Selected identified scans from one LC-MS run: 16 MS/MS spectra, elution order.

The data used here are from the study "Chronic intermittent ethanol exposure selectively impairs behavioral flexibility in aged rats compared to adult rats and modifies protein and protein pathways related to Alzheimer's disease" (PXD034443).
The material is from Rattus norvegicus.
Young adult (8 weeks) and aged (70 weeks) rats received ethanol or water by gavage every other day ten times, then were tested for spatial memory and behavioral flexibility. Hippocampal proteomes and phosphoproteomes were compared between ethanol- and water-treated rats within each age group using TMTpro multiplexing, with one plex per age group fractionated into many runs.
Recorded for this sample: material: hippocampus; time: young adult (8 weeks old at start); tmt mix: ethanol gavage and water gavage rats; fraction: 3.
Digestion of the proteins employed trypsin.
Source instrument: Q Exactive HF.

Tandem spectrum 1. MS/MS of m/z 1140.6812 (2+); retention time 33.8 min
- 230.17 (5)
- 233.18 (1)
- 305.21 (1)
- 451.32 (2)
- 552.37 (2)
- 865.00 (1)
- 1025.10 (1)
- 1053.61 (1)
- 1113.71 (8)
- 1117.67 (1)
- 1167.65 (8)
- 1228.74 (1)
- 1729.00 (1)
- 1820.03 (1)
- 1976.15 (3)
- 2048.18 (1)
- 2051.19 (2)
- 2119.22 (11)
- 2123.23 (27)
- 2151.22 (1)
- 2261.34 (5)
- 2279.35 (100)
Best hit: (tmtpro)-GEEK(tmtpro)DK(tmtpro)ETK(tmtpro) [0.90]
Intensity explained: 14%
Annotation: y1 at 451.32; y2 at 552.37; y4 at 1113.71; y5 at 1228.74; b5 at 1167.65; b7 at 1729.00; b7++ at 865.00; intact tag at 305.21

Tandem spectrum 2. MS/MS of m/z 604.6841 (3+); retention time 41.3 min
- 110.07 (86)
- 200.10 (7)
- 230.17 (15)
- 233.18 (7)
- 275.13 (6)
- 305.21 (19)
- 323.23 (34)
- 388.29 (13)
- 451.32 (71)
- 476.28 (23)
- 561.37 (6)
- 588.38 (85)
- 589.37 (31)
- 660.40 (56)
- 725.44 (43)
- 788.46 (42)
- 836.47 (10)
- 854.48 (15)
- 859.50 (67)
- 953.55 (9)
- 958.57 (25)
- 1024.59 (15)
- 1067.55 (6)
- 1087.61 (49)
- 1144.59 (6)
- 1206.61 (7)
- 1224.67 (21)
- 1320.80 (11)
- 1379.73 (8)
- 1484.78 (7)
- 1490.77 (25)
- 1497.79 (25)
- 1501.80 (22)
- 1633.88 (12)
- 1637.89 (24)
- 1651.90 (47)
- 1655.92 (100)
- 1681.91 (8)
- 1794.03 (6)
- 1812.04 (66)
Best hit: (tmtpro)-GNLAQAVEHHK(tmtpro) [0.99]
Intensity explained: 66%
Annotation: y1 at 451.32; y2 at 588.38; y3 at 725.44; y4 at 854.48; y5 at 953.55; y6 at 1024.59; b2 at 476.28; b3 at 589.37; b4 at 660.40; b5 at 788.46; b6 at 859.50; b7 at 958.57; b8 at 1087.61; b9 at 1224.67; y4-H2O at 836.47; a3 at 561.37; parent at 1812.04; int(AQ) at 200.10; int(HH) at 275.13; immonium H at 110.07; intact tag at 305.21

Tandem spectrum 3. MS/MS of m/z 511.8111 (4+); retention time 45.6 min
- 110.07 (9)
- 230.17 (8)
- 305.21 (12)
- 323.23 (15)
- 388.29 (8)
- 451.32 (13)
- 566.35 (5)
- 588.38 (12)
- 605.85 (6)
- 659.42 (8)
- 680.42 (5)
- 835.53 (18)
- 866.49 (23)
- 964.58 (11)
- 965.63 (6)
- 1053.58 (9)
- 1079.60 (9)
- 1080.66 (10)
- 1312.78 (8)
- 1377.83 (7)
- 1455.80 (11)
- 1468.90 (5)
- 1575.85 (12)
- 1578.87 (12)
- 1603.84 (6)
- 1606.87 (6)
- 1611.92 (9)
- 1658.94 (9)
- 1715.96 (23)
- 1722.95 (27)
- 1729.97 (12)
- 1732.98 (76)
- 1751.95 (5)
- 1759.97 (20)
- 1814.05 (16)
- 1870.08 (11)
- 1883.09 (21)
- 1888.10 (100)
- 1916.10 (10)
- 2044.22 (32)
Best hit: (tmtpro)-IK(tmtpro)DDEIRDK(tmtpro) [0.90]
Intensity explained: 19%
Annotation: y1 at 451.32; y2 at 566.35; y4 at 835.53; y5 at 964.58; y6 at 1079.60; b3 at 965.63; b4 at 1080.66; parent at 2044.22; intact tag at 305.21

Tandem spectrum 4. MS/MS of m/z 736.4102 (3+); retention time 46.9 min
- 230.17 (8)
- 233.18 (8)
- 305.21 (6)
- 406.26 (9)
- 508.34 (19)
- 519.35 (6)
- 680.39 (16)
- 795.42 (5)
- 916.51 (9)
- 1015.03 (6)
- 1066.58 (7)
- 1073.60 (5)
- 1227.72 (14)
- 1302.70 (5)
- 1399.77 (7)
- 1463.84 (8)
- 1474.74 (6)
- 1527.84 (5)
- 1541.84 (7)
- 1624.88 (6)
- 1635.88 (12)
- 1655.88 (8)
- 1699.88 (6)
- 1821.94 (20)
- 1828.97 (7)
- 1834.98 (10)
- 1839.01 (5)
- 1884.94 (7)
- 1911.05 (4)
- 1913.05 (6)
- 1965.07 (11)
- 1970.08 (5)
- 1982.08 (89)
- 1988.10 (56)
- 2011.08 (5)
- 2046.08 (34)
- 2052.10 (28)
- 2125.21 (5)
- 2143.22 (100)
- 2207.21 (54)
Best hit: (tmtpro)-TLM(ox)AAGDK(tmtpro)DGDGK(tmtpro) [0.90]
Intensity explained: 30%
Annotation: y2 at 508.34; y4 at 680.39; y5 at 795.42; y6 at 1227.72; y8 at 1399.77; y10 at 1541.84; b1 at 406.26; b2 at 519.35; b9 at 1527.84; b11 at 1699.88; y11-CH4SO at 1624.88; b7-CH4SO at 916.51; b9-CH4SO at 1463.84; b11-CH4SO at 1635.88; parent at 2207.21; intact tag at 305.21

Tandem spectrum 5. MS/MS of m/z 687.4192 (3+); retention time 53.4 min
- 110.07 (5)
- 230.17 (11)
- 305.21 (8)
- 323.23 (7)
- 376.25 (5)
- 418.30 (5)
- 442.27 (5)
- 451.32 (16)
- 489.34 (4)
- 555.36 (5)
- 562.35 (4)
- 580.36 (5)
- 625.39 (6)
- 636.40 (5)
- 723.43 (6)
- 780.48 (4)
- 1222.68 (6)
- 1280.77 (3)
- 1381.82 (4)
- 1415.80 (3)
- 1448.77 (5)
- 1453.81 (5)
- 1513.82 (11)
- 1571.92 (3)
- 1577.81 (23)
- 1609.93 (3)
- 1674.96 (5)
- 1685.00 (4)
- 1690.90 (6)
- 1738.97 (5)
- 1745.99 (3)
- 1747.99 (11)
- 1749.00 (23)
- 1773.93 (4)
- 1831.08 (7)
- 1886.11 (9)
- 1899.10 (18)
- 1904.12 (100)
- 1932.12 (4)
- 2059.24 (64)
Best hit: (tmtpro)-AITEK(tmtpro)ETVEK(tmtpro) [0.90]
Intensity explained: 15%
Annotation: y1 at 451.32; y2 at 580.36; y4 at 780.48; y8 at 1571.92; y9 at 1685.00; b1 at 376.25; b2 at 489.34; b6 at 1280.77; b7 at 1381.82; b9 at 1609.93; y2-H2O at 562.35; intact tag at 305.21

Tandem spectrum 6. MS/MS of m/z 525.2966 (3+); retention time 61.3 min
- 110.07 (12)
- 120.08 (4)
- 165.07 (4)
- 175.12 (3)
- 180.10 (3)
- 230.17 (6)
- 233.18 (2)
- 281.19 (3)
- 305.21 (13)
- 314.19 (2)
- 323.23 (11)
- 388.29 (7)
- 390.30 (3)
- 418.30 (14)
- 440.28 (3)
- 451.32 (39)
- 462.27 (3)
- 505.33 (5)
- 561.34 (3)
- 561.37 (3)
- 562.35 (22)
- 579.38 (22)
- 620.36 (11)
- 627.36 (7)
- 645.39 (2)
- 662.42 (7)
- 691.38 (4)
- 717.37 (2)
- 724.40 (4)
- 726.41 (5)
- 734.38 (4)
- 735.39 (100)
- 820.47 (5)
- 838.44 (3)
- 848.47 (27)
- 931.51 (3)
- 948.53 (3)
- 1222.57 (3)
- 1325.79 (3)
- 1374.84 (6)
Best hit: (tmtpro)-ISDDLM(ox)QK(tmtpro) [0.99]
Intensity explained: 73%
Annotation: y1 at 451.32; y2 at 579.38; y3 at 726.41; b1 at 418.30; b2 at 505.33; b3 at 620.36; b4 at 735.39; b5 at 848.47; y2-H2O at 561.37; y2-NH3 at 562.35; y3-CH4SO at 662.42; b4-H2O at 717.37; b6-CH4SO at 931.51; a1 at 390.30; a5 at 820.47; intact tag at 305.21

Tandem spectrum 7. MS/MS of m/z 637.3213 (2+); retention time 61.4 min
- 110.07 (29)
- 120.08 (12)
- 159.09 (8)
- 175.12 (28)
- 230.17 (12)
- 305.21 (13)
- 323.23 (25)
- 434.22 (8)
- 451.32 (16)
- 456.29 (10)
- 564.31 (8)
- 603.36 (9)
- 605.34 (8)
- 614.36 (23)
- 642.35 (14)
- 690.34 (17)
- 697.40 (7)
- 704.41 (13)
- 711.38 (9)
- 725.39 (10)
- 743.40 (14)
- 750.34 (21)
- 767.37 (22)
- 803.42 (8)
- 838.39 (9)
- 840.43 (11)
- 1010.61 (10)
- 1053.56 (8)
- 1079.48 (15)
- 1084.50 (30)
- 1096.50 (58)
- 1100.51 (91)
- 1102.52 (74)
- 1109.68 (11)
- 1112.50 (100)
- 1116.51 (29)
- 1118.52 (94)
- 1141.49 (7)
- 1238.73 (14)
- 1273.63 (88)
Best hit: (tmtpro)-MGAFEC(cam)VR [0.90]
Intensity explained: 19%
Annotation: y1 at 175.12; y3 at 434.22; y7 at 838.39; b3 at 564.31; b4 at 711.38; b5 at 840.43; parent at 1273.63; immonium F at 120.08; intact tag at 305.21

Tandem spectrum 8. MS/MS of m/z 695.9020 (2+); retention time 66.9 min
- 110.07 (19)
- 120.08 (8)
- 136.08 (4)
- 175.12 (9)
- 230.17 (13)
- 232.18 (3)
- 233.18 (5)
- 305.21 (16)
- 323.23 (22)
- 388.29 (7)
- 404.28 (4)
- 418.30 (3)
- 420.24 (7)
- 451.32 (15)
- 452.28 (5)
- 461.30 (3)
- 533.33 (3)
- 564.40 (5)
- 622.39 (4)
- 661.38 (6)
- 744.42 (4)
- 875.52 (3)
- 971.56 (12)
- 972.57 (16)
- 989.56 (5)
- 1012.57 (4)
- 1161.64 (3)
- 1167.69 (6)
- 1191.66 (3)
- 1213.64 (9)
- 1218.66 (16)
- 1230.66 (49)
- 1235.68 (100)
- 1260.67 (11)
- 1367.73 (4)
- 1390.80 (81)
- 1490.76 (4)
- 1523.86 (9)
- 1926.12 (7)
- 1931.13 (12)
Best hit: (tmtpro)-DLQTLNLNR [0.90]
Intensity explained: 28%
Annotation: y1 at 175.12; y8 at 971.56; b1 at 420.24; b2 at 533.33; b3 at 661.38; b5 at 875.52; b6 at 989.56; b4-H2O at 744.42; parent at 1390.80; intact tag at 305.21

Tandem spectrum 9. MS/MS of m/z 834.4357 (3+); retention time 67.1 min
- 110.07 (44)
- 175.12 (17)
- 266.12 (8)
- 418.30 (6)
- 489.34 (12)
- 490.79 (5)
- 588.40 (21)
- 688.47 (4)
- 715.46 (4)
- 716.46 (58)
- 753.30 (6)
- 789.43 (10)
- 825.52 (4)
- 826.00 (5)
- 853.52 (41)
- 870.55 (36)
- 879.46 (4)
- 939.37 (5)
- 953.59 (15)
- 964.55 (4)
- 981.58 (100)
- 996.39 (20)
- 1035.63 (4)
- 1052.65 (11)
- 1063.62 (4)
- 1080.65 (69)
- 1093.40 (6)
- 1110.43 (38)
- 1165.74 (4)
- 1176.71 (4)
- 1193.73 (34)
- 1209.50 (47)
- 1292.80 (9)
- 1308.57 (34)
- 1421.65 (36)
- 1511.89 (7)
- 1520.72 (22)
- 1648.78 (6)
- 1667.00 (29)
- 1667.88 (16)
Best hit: (tmtpro)-IAVQHQVLVVNGGEC(cam)MTADR [0.99]
Intensity explained: 85%
Annotation: y1 at 175.12; y6 at 753.30; y8 at 939.37; y9 at 996.39; y10 at 1110.43; y11 at 1209.50; y12 at 1308.57; y13 at 1421.65; y14 at 1520.72; y15 at 1648.78; b1 at 418.30; b2 at 489.34; b3 at 588.40; b4 at 716.46; b5 at 853.52; b6 at 981.58; b7 at 1080.65; b8 at 1193.73; b9 at 1292.80; y10-NH3 at 1093.40; b6-NH3 at 964.55; b7-NH3 at 1063.62; b8-NH3 at 1176.71; a4 at 688.47; a6 at 953.59; a7 at 1052.65; a8 at 1165.74; int(QH) at 266.12; immonium H at 110.07

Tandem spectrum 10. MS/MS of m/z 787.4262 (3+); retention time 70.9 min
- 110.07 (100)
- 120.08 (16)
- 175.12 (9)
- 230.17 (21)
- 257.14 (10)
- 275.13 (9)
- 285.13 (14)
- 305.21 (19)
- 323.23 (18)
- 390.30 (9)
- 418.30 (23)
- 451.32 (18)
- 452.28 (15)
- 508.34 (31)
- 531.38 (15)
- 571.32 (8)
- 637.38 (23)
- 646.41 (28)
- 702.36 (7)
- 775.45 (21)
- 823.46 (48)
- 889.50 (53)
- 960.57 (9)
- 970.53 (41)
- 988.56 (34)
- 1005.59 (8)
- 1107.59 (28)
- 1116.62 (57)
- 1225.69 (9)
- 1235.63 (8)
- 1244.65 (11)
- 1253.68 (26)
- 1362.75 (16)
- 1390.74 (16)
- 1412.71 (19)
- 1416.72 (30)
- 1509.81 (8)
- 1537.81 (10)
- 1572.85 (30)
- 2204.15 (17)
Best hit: (tmtpro)-LIDENVQHHFWEGK(tmtpro) [0.99]
Intensity explained: 79%
Annotation: y1 at 451.32; y2 at 508.34; y3 at 637.38; y4 at 823.46; y5 at 970.53; y6 at 1107.59; y7 at 1244.65; b1 at 418.30; b2 at 531.38; b3 at 646.41; b4 at 775.45; b5 at 889.50; b6 at 988.56; b7 at 1116.62; b8 at 1253.68; b9 at 1390.74; b10 at 1537.81; a1 at 390.30; a6 at 960.57; a8 at 1225.69; a9 at 1362.75; a10 at 1509.81; int(HF-CO) at 257.14; int(HH) at 275.13; int(HF) at 285.13; immonium H at 110.07; immonium F at 120.08; intact tag at 305.21

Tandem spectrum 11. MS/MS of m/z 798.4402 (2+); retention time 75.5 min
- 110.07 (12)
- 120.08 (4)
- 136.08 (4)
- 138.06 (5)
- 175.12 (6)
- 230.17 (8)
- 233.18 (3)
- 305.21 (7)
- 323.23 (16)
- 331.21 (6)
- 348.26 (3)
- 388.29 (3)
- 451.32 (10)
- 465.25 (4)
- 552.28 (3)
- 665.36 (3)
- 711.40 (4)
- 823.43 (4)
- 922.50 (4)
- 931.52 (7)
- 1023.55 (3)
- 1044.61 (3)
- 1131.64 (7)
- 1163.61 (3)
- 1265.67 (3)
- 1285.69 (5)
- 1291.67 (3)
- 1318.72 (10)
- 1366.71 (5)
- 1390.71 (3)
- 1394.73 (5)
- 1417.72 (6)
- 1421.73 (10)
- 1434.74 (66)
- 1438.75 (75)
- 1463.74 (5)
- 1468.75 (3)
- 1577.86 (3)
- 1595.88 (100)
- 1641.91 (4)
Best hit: (tmtpro)-C(cam)SLGTVTLEVGR [0.90]
Intensity explained: 37%
Annotation: y1 at 175.12; y3 at 331.21; y9 at 931.52; y10 at 1044.61; y11 at 1131.64; b1 at 465.25; b2 at 552.28; b3 at 665.36; b5 at 823.43; b6 at 922.50; b7 at 1023.55; b9 at 1265.67; parent at 1595.88; intact tag at 305.21

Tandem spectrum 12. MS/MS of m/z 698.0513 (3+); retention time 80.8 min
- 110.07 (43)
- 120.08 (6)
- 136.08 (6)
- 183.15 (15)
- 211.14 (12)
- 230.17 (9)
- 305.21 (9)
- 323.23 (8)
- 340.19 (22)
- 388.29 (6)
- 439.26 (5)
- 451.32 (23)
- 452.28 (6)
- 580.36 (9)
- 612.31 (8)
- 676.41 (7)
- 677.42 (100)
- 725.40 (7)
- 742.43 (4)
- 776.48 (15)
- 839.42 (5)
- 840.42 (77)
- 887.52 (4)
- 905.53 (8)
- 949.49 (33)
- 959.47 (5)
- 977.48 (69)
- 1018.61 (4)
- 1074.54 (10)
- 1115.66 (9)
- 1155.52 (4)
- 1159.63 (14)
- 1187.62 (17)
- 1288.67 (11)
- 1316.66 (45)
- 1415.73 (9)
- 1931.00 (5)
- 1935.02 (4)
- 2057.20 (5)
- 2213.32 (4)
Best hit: (tmtpro)-FC(cam)LDHPLEVPEK(tmtpro) [0.99]
Intensity explained: 90%
Annotation: y1 at 451.32; y2 at 580.36; y3 at 677.42; y4 at 776.48; y5 at 905.53; y6 at 1018.61; y7 at 1115.66; b1 at 452.28; b2 at 612.31; b3 at 725.40; b4 at 840.42; b5 at 977.48; b6 at 1074.54; b7 at 1187.62; b8 at 1316.66; b9 at 1415.73; y5-H2O at 887.52; b5-H2O at 959.47; a5 at 949.49; a7 at 1159.63; a8 at 1288.67; int(PL-CO) at 183.15; int(PL) at 211.14; int(PLE) at 340.19; int(PLEV) at 439.26; immonium H at 110.07; immonium F at 120.08; intact tag at 305.21

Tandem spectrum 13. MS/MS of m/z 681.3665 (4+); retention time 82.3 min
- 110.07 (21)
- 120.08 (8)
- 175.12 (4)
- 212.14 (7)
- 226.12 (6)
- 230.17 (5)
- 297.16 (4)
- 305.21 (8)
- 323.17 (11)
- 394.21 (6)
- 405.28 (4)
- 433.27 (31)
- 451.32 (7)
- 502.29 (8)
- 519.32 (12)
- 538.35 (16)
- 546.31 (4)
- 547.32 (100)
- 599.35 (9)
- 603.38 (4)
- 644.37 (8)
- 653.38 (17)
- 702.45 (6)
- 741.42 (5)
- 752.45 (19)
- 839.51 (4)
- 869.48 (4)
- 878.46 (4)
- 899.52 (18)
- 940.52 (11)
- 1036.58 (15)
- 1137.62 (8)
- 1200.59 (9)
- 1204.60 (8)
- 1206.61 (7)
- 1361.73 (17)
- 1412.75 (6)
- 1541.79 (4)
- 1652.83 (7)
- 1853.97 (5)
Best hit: (tmtpro)-QNPPQALQEFQTHFVDSK(tmtpro) [0.99]
Intensity explained: 83%
Annotation: y1 at 451.32; y2 at 538.35; y3 at 653.38; y4 at 752.45; y5 at 899.52; y6 at 1036.58; y7 at 1137.62; y9 at 1412.75; y10 at 1541.79; y13 at 1853.97; b1 at 433.27; b2 at 547.32; b3 at 644.37; b4 at 741.42; b5 at 869.48; b6 at 940.52; y11-NH3 at 1652.83; a1 at 405.28; a2 at 519.32; parent++ at 1361.73; int(PQ) at 226.12; int(PQA) at 297.16; int(PPQ) at 323.17; int(PPQA) at 394.21; immonium H at 110.07; immonium F at 120.08; intact tag at 305.21

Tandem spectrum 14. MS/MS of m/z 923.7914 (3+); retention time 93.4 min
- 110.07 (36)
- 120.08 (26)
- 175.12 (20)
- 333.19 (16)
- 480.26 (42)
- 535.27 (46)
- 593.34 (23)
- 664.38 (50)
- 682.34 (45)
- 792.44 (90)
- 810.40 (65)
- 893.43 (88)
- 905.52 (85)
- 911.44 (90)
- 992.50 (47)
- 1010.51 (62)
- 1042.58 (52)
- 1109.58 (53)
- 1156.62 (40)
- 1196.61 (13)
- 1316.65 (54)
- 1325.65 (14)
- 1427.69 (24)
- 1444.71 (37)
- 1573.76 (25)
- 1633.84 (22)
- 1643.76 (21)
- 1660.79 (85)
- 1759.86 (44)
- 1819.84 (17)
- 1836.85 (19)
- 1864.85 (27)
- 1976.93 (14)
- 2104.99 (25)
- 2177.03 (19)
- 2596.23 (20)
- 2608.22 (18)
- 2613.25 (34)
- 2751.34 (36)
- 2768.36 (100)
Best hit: (tmtpro)-DDFQTVVSEQC(cam)NHLQAIFASR [0.99]
Intensity explained: 83%
Annotation: y1 at 175.12; y3 at 333.19; y4 at 480.26; y5 at 593.34; y6 at 664.38; y7 at 792.44; y8 at 905.52; y9 at 1042.58; y10 at 1156.62; y11 at 1316.65; y12 at 1444.71; y13 at 1573.76; y14 at 1660.79; y15 at 1759.86; b2 at 535.27; b3 at 682.34; b4 at 810.40; b5 at 911.44; b6 at 1010.51; b7 at 1109.58; b8 at 1196.61; b9 at 1325.65; b13 at 1864.85; b16 at 2177.03; y12-NH3 at 1427.69; y14-NH3 at 1643.76; b5-H2O at 893.43; b6-H2O at 992.50; a13 at 1836.85; immonium H at 110.07; immonium F at 120.08

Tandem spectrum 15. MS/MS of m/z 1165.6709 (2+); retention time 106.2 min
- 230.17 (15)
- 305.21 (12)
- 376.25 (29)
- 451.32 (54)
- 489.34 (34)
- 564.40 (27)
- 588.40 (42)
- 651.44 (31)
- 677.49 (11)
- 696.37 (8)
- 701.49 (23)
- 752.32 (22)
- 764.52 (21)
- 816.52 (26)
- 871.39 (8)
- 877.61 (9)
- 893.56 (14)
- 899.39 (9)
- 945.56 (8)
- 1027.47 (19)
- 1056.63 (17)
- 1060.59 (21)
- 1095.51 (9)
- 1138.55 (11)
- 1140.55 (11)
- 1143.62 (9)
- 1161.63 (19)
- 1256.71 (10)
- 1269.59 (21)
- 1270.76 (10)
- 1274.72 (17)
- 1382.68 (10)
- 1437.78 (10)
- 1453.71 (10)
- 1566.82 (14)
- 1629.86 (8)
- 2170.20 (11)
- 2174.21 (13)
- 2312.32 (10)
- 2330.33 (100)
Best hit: (tmtpro)-ALVIDEDTLYELSLK(tmtpro) [0.99]
Intensity explained: 73%
Annotation: y1 at 451.32; y2 at 564.40; y3 at 651.44; y4 at 764.52; y5 at 893.56; y6 at 1056.63; y8 at 1270.76; y11 at 1629.86; b1 at 376.25; b2 at 489.34; b3 at 588.40; b4 at 701.49; b5 at 816.52; b6 at 945.56; b7 at 1060.59; b8 at 1161.63; b9 at 1274.72; b10 at 1437.78; b11 at 1566.82; b8-H2O at 1143.62; b9-H2O at 1256.71; parent at 2330.33; intact tag at 305.21

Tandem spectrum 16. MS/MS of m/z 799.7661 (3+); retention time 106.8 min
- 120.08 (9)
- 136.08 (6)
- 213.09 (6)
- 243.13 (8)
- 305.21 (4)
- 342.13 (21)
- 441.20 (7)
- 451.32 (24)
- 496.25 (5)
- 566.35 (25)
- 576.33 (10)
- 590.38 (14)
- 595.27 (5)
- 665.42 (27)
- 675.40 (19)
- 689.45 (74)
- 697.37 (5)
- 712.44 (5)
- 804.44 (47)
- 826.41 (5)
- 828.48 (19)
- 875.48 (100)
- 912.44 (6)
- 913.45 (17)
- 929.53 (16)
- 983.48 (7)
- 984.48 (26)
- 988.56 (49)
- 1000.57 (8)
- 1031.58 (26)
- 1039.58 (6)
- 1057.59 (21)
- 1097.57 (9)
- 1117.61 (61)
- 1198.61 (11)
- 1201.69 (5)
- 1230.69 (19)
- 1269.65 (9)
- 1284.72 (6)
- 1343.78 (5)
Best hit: (tmtpro)-VSVVPDEVATIASEVTSFSR [0.90]
Intensity explained: 16%
Annotation: y4 at 496.25; y8 at 912.44; y9 at 983.48; b3 at 590.38; b4 at 689.45; immonium F at 120.08; intact tag at 305.21